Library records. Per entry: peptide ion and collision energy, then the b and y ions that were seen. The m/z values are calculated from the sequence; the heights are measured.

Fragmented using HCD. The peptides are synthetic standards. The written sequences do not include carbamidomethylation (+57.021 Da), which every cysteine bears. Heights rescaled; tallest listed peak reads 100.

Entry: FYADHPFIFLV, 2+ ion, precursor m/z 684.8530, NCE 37
118.086 27 y1
231.170 48 y2
311.139 16 b2
497.203 17 b4
634.262 100 b5
731.315 30 b6
878.383 84 b7
991.467 82 b8
1138.536 22 b9

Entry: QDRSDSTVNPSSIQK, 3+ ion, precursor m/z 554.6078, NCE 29
147.113 7 y1
275.171 10 y2
330.190 38 y6²⁺
387.211 6 y7²⁺
388.255 2 y3
395.670 7 b7²⁺
475.287 8 y4
562.320 14 y5
602.253 9 b5
659.372 100 y6
689.285 12 b6
773.415 53 y7
790.333 67 b7
889.401 31 b8
1003.444 10 b9

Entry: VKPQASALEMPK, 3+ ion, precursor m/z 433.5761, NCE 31
147.113 10 y1
228.171 5 b2
244.166 100 y2
262.663 2 b5²⁺
306.179 2 b6²⁺
309.170 6 y5²⁺
341.698 1 b7²⁺
344.689 1 y6²⁺
375.206 27 y3
388.205 1 y7²⁺
504.249 31 y4
524.319 3 b5
536.279 9 y10²⁺
600.326 15 y11²⁺
617.333 30 y5
682.388 10 b7
688.370 22 y6
775.402 13 y7
795.472 1 b8
846.439 8 y8
924.515 1 b9
974.498 2 y9
1071.550 2 y10

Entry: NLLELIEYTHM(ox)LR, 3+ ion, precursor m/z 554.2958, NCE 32
175.119 33 y1
228.134 98 b2
286.652 11 y4²⁺
288.203 15 y2
341.218 39 b3
418.708 23 y6²⁺
435.238 17 y3
483.229 28 y7²⁺
539.771 72 y8²⁺
572.297 40 y4
583.345 9 b5
596.313 46 y9²⁺
660.834 35 y10²⁺
673.345 36 y5
717.376 51 y11²⁺
836.408 67 y6
965.451 100 y7
1078.535 38 y8
1191.619 11 y9

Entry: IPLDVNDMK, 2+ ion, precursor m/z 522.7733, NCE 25
147.113 2 y1
211.144 7 b2
278.153 15 y2
324.228 1 b3
393.180 1 y3
417.705 2 y7²⁺
439.255 1 b4
466.231 100 y8²⁺
507.223 1 y4
538.324 1 b5
606.292 2 y5
652.366 1 b6
721.319 9 y6
767.393 12 b7
834.403 15 y7
898.434 1 b8
931.455 13 y8

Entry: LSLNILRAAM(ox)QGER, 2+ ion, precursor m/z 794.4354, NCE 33
175.119 100 y1
201.123 26 b2
304.162 4 y2
314.207 3 b3
361.183 11 y3
428.250 32 b4
489.242 16 y4
541.334 16 b5
580.814 3 y10²⁺
636.277 4 y5
707.314 7 y6
778.351 16 y7
810.520 13 b7
881.557 4 b8
952.594 10 b9
1099.629 6 b10
1227.688 4 b11
1413.752 12 b13

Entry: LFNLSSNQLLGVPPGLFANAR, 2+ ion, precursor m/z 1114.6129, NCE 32
375.203 4 b3
845.463 2 y8
904.452 3 b8
942.516 100 y9
1017.536 3 b9
1041.584 4 y10
1098.605 21 y11
1211.690 14 y12
1324.774 8 y13
1566.875 4 y15
1740.939 4 y17

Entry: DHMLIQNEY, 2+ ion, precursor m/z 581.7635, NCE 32
182.081 36 y1
253.093 34 b2
305.655 2 b5²⁺
311.124 2 y2
369.684 3 b6²⁺
384.134 74 b3
425.167 2 y3
426.705 2 b7²⁺
491.227 4 b8²⁺
497.218 100 b4
553.225 1 y4
610.302 55 b5
666.309 1 y5
738.360 24 b6
852.403 14 b7
981.446 8 b8

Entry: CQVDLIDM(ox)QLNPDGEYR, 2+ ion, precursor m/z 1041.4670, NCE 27
175.119 7 y1
289.096 49 b2
338.182 17 y2
388.165 24 b3
467.225 3 y3
503.192 27 b4
524.246 33 y4
616.276 29 b5
639.273 4 y5
729.360 16 b6
736.326 100 y6
844.387 5 b7
850.369 50 y7
963.453 21 y8
991.422 5 b8
1091.512 13 y9
1119.481 7 b9
1232.565 7 b10
1238.547 17 y10
1346.608 7 b11
1353.574 57 y11
1466.658 26 y12
1579.742 9 y13
1694.769 17 y14
1793.837 7 y15